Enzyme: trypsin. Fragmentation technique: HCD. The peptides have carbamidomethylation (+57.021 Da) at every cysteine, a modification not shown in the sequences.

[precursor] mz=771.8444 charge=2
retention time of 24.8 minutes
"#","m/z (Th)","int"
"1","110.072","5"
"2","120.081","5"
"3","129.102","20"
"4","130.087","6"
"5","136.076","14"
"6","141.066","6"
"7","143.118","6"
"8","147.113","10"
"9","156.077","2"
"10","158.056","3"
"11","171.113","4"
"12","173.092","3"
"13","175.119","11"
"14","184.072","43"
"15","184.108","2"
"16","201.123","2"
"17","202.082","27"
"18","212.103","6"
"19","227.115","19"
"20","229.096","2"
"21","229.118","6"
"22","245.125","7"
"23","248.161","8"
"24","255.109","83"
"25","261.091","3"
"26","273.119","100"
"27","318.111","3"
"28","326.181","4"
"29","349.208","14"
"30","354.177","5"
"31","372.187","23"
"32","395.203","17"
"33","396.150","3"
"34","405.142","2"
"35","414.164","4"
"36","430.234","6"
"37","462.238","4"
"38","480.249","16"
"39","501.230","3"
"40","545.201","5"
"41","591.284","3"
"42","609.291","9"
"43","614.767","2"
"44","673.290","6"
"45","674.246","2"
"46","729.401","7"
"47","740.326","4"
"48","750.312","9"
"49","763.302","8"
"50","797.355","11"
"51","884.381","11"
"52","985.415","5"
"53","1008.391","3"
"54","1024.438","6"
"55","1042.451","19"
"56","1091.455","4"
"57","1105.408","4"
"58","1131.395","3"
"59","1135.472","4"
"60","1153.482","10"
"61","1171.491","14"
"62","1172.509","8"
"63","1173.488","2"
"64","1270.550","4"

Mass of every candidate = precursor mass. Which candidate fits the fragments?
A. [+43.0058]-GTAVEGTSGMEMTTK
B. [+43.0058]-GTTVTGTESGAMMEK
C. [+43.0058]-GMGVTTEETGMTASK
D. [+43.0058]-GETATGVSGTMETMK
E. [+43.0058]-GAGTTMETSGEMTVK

Answer A: [+43.0058]-GTAVEGTSGMEMTTK. b and y ion matches: 14 for A, 2 for B, 1 for C, 4 for D and 2 for E.

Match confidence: very high
Peak identities: 273.119: b3 | 255.109: b3-H2O | 184.072: b2-H2O | 202.082: b2 | 372.187: b4 | 129.102: y1-H2O | 1042.451: y10 | 480.249: y4 | 349.208: y3 | 1171.491: y11 | 884.381: y8 | 797.355: y7 | 1153.482: y11-H2O | 147.113: y1 | 609.291: y5 | 248.161: y2 | 245.125: a3 | 130.087: y1-NH3 | 143.118: internal AV-CO | 1024.438: y10-H2O | 229.118: internal VE | 354.177: b4-H2O | 740.326: y6 | 171.113: internal AV | 462.238: y4-H2O | 173.092: internal TA | 261.091: internal ME | 501.230: b5 | 591.284: y5-H2O | 318.111: internal GME | 201.123: internal VE-CO | 405.142: internal SGME